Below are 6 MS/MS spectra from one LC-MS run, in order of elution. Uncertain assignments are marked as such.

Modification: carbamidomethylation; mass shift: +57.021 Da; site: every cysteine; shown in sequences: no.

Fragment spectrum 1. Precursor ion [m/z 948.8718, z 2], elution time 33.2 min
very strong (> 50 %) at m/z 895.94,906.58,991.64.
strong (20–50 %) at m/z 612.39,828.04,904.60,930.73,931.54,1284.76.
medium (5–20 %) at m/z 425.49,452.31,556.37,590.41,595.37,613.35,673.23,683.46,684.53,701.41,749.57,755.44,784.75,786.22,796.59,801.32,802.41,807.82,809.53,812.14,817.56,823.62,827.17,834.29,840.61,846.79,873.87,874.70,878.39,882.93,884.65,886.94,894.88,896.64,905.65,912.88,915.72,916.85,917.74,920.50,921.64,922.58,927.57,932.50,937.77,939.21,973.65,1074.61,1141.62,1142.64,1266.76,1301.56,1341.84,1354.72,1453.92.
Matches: {"YDDSNCGQCLACFTGK selected as M+1": "99%"}
Calculated monoisotopic mass: 1894.7284 Da
Share of listed intensity explained: 19%
Identified fragments: y4+ 452.31; y5+ 612.39; y6+ 683.46; y6+ isotope 684.53; b6+ 755.44; y7+ 796.59; y14++ 809.53; b7+ 812.14; y10+ 1141.62; y10+ isotope 1142.64; b11+ 1284.76; y11+ 1301.56

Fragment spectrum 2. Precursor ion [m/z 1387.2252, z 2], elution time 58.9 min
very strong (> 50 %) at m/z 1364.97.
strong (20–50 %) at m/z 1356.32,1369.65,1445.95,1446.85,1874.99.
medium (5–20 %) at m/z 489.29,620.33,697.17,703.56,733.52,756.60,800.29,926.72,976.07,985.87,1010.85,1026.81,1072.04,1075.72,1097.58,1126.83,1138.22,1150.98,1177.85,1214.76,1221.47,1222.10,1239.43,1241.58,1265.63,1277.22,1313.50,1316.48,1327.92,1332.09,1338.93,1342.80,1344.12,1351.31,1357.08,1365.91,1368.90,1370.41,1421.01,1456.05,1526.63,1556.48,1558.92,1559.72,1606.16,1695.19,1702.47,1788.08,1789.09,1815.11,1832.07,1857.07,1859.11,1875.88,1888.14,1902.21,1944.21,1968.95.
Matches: {"ALFALDAPVSGGDIGAQNGTLAIMVGGEK selected as M+1": "70%", "ALFALDAPVSGGDIGAQN(+0.98)GTLAIMVGGEK": "20%"}
Identified fragments for the first candidate: y5+ 489.29; y6+ 620.33; y7+ 733.52; b10+ 985.87; y23++ 1072.04; y11+ 1075.72; b13+ 1214.76; y26++ 1221.47; b14+ 1327.92; y28++ 1351.31; y15+ 1445.95; y15+ isotope 1446.85; b16+ 1456.05; y16+ 1558.92; y19+ 1788.08; y19+ isotope 1789.09; y20-H2O+ 1857.07; y20+ 1874.99; y20+ isotope 1875.88

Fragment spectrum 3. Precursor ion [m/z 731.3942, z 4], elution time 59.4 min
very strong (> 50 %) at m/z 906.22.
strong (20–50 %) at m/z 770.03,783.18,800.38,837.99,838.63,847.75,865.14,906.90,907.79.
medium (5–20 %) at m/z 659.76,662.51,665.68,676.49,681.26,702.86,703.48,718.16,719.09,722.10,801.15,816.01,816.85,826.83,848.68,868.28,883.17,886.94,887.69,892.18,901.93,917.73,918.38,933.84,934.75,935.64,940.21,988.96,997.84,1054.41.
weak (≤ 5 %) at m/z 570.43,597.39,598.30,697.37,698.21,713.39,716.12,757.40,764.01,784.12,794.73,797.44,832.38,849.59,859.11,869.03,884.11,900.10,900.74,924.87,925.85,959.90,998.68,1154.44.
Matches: {"NSQDGISLIQTAEGALTETHAILQRVR selected as M+1": "95%"}
Calculated monoisotopic mass: 2920.5366 Da
Share of listed intensity explained: 49%
Identified fragments: y21+++ 770.03; y14++ 783.18; b16++ 800.38; y23+++ 826.83; y15-H2O++ or y7-NH3+ 838.63; y15++ 847.75; y24+++ 865.14; y16++ 883.17; b18-H2O++ 906.22; y25+++ 907.79; y17++ 933.84; y18++ 997.84

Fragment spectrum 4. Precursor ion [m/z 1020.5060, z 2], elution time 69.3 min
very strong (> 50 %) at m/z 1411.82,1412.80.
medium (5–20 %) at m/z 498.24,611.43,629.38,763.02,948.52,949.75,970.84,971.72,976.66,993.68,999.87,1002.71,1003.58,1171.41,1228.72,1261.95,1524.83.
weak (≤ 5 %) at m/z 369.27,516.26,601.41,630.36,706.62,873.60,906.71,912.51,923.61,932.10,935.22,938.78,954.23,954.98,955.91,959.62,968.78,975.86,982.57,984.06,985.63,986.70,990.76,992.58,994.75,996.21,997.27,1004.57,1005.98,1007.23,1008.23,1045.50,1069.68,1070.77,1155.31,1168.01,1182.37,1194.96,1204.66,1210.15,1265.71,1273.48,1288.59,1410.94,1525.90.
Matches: {"ESGLEIPNMTTFMQ(+0.98)SLIK": "75%"}
Identified fragments: b4-H2O+ 369.27; b5-H2O+ 498.24; b5+ 516.26; a6+ 601.41; b6-H2O+ 611.43; b6+ 629.38; b6+ isotope 630.36; y13++ 763.02; y16++ 912.51; y9+ 1069.68; y12+ 1411.82; y12+ isotope 1412.80; y13+ 1524.83; y13+ isotope 1525.90

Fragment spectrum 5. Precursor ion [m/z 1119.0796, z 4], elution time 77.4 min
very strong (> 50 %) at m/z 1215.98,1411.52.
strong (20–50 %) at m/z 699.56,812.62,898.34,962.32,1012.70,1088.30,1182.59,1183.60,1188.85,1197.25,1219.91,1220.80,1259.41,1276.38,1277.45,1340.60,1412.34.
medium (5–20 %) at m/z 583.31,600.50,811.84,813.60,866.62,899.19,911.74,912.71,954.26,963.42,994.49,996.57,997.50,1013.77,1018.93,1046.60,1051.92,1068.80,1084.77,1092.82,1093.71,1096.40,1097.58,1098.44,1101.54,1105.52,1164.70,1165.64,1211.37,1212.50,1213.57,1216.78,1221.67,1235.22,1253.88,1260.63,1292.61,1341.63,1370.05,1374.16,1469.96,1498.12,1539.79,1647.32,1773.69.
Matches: unknown

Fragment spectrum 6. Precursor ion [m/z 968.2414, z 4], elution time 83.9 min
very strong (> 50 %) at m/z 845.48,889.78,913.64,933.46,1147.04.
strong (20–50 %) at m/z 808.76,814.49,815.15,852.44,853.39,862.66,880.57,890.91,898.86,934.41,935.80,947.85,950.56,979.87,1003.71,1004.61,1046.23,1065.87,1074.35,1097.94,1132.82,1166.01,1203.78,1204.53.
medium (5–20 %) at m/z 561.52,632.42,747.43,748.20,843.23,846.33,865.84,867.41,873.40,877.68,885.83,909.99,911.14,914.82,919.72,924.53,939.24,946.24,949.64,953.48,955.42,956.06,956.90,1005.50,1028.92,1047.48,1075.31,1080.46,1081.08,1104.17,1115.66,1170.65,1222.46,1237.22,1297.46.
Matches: {"KDGQTEMVAVSGGFVEVRPDHVTILAQAAETAEGIDK selected as M+1": "90%"}
Calculated monoisotopic mass: 3867.9313 Da
Share of listed intensity explained: 22%
Identified fragments: y5+ 561.52; y6+ 632.42; b23+++ 814.49; y8+ 862.66; y9+ 933.46; y9+ isotope 934.41; b18++ 946.24; y10+ 1004.61; y10+ isotope 1005.50; y11+ 1132.82; b34+++ 1166.01; y12+ or b12+ 1203.78

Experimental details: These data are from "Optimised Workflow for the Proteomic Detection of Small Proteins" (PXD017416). Organism(s): Bacillus subtilis subsp. subtilis str. 168. The sample: strain: 168 trp+; material: cells (intracellular proteins); extract: Lys-C digest; method: LTQ Orbitrap Elite, CID. Fragmentation method: CID. Fragment masses are of low resolution, good to about 0.5 m/z.